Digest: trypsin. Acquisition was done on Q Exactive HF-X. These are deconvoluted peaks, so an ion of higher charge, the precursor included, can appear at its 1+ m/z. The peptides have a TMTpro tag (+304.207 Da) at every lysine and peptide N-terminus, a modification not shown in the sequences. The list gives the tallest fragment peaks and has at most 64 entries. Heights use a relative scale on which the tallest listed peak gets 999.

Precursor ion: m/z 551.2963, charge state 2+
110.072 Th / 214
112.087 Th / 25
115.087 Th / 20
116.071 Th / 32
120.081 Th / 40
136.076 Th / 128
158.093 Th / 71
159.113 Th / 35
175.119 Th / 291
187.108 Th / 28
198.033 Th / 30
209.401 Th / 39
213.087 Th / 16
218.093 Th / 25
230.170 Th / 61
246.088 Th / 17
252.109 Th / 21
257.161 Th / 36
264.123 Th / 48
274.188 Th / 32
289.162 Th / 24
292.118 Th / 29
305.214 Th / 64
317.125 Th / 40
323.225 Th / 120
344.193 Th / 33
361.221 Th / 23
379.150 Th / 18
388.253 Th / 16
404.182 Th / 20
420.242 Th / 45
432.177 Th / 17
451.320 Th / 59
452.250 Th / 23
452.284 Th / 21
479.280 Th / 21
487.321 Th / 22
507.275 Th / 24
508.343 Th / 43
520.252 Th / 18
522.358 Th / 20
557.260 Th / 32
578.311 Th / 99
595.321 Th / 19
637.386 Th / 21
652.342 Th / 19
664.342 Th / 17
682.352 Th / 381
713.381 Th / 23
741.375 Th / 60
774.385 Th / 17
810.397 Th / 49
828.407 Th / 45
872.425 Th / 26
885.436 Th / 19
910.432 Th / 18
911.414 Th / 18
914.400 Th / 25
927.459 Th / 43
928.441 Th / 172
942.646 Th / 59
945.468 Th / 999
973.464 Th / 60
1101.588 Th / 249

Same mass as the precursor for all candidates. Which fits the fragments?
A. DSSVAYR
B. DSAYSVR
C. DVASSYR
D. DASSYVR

DSAYSVR, choice B.

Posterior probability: 99%
Peak annotations: immonium R-NH3 (112.09) | immonium Y (136.08) | y1-NH3 (158.09) | y1 (175.12) | y2-NH3 (257.16) | y2 (274.19) | y5-H2O 2+ (289.16) | tag ion (305.21) | y3-NH3 (344.19) | y3 (361.22) | b1 (420.24) | a2 (479.28) | b2 (507.28) | b3 (578.31) | y5 (595.32) | y6-H2O (664.34) | y6 (682.35) | a4 (713.38) | b4 (741.38) | b5-H2O (810.40) | b5 (828.41) | precursor (1101.59)